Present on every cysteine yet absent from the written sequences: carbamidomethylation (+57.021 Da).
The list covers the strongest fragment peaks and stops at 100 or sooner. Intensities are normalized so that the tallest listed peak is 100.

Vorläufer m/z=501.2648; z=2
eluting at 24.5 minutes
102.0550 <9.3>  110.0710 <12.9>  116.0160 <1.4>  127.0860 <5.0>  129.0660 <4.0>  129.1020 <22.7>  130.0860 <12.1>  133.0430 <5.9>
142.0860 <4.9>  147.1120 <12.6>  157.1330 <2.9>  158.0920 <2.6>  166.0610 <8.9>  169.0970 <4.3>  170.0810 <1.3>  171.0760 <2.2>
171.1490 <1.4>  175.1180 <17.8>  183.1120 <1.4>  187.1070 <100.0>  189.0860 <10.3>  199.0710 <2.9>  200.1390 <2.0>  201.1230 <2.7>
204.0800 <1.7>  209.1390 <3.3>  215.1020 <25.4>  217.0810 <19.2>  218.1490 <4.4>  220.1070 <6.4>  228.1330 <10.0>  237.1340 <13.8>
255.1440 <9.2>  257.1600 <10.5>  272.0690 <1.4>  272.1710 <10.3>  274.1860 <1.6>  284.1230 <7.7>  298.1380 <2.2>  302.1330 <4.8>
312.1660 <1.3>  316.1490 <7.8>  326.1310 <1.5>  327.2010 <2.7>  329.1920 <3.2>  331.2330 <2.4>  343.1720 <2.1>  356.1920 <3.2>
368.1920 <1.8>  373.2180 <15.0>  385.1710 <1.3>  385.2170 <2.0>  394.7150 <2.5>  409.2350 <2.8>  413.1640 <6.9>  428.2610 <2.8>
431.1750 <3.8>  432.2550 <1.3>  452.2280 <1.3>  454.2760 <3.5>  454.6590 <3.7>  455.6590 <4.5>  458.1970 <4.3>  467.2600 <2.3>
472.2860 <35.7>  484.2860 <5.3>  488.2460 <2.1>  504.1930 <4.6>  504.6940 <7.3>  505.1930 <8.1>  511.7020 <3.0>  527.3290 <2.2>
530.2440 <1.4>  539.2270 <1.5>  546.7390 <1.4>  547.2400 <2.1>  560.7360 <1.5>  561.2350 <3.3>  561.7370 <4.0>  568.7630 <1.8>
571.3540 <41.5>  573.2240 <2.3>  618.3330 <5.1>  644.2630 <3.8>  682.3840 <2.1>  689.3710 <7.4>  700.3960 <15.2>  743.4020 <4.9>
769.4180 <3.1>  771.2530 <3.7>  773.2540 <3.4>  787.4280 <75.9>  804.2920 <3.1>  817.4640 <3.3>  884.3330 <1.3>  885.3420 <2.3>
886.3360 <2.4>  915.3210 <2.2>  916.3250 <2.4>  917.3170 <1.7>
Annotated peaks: 187.1070 = a2; 787.4280 = y7; 571.3540 = y5; 472.2860 = y4; 215.1020 = b2; 217.0810 = int(SE); 175.1180 = y1; 700.3960 = y6; 373.2180 = y3; 189.0860 = int(SE-CO); 272.1710 = y2; 228.1330 = y4-NH3(2+); 102.0550 = immonium E; 255.1440 = y2-NH3; 316.1490 = int(VSE); 284.1230 = b3-H2O; 413.1640 = b4-H2O; 302.1330 = b3; 431.1750 = b4; 454.2760 = y4-H2O; 356.1920 = y3-NH3; 769.4180 = y7-H2O; 199.0710 = int(SE-H2O); 201.1230 = int(VT); 158.0920 = y1-NH3; 298.1380 = int(VSE-H2O); 682.3840 = y6-H2O; 183.1120 = int(VT-H2O); 530.2440 = b5
Ranked matches:
- DVSEVVTPR (confidence 99%)
PTMs: none | Chemical formula: C42H72N12O16 | Bonds covered: 7 of 8 | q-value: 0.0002 | Observed mass: 1000.515 Da | Order not shown by the fragments: D1-V2
Likely co-fragmented peptide: ALKAWSVAR [z=2] - 432.2550 = y4; 618.3330 = y5; 689.3710 = y6; 817.4640 = y7

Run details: The sample was digested using trypsin. Measurements were performed with Q Exactive HF-X as the instrument.